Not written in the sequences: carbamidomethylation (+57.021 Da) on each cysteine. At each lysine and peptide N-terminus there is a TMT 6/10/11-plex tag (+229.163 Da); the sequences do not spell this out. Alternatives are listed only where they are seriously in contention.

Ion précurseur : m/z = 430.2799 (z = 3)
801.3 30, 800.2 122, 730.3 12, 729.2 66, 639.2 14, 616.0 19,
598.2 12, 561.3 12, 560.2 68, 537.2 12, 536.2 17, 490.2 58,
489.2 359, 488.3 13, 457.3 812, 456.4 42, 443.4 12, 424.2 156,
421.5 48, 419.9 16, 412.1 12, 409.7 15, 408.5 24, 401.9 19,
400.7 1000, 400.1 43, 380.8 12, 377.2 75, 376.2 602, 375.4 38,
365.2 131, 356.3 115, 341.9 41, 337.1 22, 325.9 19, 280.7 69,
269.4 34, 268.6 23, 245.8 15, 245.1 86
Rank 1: DAISLAIK (0.98)
Calculated mass: 1287.8168 Da
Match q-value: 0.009
Observed mass: 1287.818 Da
Order taken from the database: D1-S4
Ion assignments:
y2^2+	245.1
y3^2+	280.7
y4^2+	337.1
b5-H2O^2+	356.3
b5^2+	365.2
y1	376.2
y1 isotope	377.2
b6^2+	400.7
parent-H2O^3+	424.2
b7^2+	457.3
y2	489.2
y2 isotope	490.2
y3	560.2
y3 isotope	561.3
b5	729.2
b5 isotope	730.3
b6	800.2
b6 isotope	801.3

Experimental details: Source organism: Mus musculus. The proteins had been digested by trypsin. Fragmentation by CID. Fragments were measured at unit resolution, so match them within 0.5 m/z.